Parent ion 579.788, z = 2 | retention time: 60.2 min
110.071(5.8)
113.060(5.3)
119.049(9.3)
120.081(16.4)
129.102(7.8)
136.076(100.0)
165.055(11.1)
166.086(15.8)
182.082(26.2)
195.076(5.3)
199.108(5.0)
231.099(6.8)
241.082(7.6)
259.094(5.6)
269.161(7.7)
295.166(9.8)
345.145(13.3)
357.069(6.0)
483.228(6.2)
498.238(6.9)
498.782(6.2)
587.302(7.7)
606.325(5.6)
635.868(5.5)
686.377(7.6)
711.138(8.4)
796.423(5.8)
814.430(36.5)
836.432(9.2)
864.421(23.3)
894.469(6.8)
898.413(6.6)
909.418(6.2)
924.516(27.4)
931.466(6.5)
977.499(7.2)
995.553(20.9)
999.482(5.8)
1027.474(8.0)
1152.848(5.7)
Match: KELTDVQYY
ID confidence: 99%
Formula: C53H79N11O18; Calculated mass: 1157.5605 Da; Bonds covered: 4 of 8; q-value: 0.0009; Protein: E3 ubiquitin-protein ligase TRIM22 (TRIM22, Q8IYM9); Location: 291-299; Measured neutral mass: 1157.561 Da; Order not fixed by the main ion series: K1-D5
Fragment ions:
| m/z | ion |
|---|---|
| 182.08 | y1 |
| 345.15 | y2 |
| 587.30 | b5 |
| 686.38 | b6 |
| 814.43 | b7 |
| 977.50 | b8 |
| 796.42 | b7-H2O |
| 136.08 | immonium Y |

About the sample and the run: Material from Homo sapiens was analysed. Sample details: material: primary tumor tissue (rectum); clinical group: rectum adenocarcinoma; extract: HLA class I peptides (W6/32 immunoprecipitation). No enzymatic digestion preceded the measurement of these peptides. Run on Orbitrap Ascend.